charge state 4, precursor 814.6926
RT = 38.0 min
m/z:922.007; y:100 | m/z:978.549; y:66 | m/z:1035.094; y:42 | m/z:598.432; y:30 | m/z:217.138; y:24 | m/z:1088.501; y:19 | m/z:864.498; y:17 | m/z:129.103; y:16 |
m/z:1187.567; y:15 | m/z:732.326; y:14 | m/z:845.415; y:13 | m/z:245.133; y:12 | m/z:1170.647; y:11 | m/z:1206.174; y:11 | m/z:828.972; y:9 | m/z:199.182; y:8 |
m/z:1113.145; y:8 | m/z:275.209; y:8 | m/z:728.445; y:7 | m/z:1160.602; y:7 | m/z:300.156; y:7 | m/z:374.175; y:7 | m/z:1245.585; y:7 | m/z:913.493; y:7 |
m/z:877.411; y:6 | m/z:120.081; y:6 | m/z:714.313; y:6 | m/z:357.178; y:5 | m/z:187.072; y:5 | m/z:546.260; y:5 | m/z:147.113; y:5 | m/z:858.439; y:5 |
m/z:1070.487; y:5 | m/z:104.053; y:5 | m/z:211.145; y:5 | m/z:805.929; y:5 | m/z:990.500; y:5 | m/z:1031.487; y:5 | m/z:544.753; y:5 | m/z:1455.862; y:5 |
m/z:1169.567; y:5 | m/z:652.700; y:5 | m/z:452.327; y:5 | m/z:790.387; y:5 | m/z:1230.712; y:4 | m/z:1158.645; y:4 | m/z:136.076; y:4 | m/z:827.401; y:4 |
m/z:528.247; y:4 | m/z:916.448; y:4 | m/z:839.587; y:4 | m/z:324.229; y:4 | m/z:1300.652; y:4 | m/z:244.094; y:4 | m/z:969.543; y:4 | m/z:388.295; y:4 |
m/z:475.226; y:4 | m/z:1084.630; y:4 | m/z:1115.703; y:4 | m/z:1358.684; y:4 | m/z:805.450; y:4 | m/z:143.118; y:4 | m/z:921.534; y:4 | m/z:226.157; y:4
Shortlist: {"MLETAGEIADGVLIN(+0.98)ASNPKDFEAAVPLIKK": "98%"}
Molecular formula: C145H239N35O47S | Theoretical neutral mass: 3254.7108 Da | Explained intensity: 88% | Protein match: 5,10-methylenetetrahydromethanopterin reductase (mer, Q6M159) | Residues: 155-185 | Organism: Methanococcus maripaludis | Precursor neutral mass: 3254.741 Da
Fragment matches:
147.113	y1
275.209	y2
388.295	y3
598.432	y5
839.587	y8
1115.703	y10
1230.712	y11
1455.862	y13
728.445	y13++
828.972	y15++
864.498	y16++
922.007	y17++
978.549	y18++
652.700	y18+++
1035.094	y19++
1084.630	y20++
1113.145	y21++
1170.647	y22++
1206.174	y23++
245.133	b2
374.175	b3
475.226	b4
546.260	b5
732.326	b7
845.415	b8
916.448	b9
1031.487	b10
1088.501	b11
1187.567	b12
1300.652	b13
129.103	y1-H2O
913.493	y17-NH3++
969.543	y18-H2O++
528.247	b5-H2O
714.313	b7-H2O
827.401	b8-H2O
1070.487	b11-H2O
1169.567	b12-H2O
217.138	a2
187.072	GE internal
211.145	PL internal
226.157	PK internal
244.094	ADG internal
300.156	GEI internal
324.229	PLI internal
357.178	IADG internal
452.327	PLIK internal
104.053	imm M
120.081	imm F

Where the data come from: Organisms in this study: Nitratidesulfovibrio vulgaris str. Hildenborough and Methanococcus maripaludis S2. Sample details: material: whole cells; medium: CCMA medium, anaerobic, 37 °C; time: stationary phase. The digestion used trypsin. The instrument was Orbitrap Exploris 480, and the fragmentation method was HCD.